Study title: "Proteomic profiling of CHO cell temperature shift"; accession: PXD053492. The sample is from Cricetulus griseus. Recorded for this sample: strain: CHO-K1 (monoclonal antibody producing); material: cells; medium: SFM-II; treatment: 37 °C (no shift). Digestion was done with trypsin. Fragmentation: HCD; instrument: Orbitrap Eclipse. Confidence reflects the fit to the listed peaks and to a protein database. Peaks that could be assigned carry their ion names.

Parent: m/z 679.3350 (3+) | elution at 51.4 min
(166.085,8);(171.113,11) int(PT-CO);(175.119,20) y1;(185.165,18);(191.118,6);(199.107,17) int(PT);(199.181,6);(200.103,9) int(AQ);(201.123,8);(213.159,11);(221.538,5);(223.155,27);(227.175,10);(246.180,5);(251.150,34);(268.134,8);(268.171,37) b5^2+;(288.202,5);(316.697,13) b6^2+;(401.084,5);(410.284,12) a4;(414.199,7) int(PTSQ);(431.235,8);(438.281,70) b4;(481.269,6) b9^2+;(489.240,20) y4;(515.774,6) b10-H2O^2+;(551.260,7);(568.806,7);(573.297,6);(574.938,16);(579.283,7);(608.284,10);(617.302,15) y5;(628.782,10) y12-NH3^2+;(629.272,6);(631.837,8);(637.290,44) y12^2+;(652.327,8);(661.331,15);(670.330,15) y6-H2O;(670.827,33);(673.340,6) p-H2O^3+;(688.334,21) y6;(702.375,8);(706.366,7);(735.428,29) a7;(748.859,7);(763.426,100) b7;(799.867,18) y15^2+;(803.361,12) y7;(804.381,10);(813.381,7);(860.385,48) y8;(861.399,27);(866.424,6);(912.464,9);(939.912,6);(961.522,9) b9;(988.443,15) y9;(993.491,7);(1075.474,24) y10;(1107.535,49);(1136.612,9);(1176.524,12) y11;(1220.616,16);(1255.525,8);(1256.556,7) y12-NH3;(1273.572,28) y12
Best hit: RAPLPPMPTSQGDAQGQER
Match probability: 99%
Modified residues: none; Chemical formula: C84H138N28O29S; Explained intensity: 58%; Cleavages seen: 13 of 18; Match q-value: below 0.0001